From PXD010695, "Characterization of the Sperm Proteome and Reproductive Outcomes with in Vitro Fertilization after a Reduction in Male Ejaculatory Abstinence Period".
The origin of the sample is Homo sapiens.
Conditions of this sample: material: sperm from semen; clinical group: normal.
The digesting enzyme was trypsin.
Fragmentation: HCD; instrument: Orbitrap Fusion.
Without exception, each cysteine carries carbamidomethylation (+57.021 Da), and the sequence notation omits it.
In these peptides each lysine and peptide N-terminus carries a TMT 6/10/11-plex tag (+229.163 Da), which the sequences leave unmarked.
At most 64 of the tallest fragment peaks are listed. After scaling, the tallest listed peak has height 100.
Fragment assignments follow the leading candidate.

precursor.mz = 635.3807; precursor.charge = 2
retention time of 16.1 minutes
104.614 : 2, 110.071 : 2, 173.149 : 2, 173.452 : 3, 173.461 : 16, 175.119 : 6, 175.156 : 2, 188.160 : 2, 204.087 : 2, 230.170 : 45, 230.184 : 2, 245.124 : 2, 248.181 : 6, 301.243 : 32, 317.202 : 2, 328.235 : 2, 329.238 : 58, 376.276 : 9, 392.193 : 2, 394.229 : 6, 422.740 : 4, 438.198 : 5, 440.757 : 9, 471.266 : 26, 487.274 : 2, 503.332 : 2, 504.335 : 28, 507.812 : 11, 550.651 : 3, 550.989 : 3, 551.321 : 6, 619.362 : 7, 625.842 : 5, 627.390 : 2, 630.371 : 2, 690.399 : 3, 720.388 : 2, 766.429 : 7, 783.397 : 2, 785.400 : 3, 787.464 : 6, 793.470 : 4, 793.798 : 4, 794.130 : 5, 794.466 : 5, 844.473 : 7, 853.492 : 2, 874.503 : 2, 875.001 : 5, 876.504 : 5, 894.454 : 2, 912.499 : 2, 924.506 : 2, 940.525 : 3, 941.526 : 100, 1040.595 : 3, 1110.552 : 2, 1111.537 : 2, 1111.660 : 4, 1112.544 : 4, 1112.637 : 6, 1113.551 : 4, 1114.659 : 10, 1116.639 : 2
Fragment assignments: tag ion 230.170, a1 301.243, b1 329.238, y1 376.276, y5²⁺ 394.229, y6²⁺ 422.740, int. PGPAD 438.198, y7²⁺ 471.266, y2 504.335, y3 619.362, y4 690.399, b6 766.429, y6 844.473, y7-NH3 924.506, y7 941.526
Likeliest peptide: VPGPADQK (secure, 99%)
Modified residues: only the fixed ones | Calculated monoisotopic mass: 1268.7494 Da | Precursor error: -2.0 ppm | Backbone bonds with an ion: 7 of 7 | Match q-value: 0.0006 | From protein: Centrosome-associated protein ALMS1 (ALMS1, Q8TCU4) | Neutral mass: 1268.747 Da